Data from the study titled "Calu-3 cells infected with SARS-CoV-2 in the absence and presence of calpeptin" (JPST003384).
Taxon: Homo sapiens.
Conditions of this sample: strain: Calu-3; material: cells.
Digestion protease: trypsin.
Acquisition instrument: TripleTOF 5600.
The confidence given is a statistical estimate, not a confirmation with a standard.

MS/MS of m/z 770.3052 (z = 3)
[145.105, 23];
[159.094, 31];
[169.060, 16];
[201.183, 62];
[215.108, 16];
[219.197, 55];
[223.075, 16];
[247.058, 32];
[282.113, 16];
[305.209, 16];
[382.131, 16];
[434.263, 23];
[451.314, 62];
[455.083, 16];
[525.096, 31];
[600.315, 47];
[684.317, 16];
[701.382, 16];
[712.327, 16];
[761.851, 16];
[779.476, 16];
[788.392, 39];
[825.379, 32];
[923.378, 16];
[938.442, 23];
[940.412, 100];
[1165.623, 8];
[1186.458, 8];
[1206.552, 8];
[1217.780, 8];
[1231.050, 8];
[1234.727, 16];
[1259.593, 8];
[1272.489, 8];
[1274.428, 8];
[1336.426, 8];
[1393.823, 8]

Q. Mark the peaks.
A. 451.314 y(1) +K(+304.21); 600.315 y(2) +C(+45.99); 788.392 y(4) +ST; 434.263 b(1) +(+304.21)-E; 825.379 b(4) +C(+45.99)EL; 940.412 b(5) +D; 1186.458 b(7) +PC(+45.99); 525.096 int(PC(+45.99)C(+45.99)E)

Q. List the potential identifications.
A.
  (+304.21)-EC(+45.99)ELDPC(+45.99)C(+45.99)EGSTC(+45.99)K(+304.21)	99%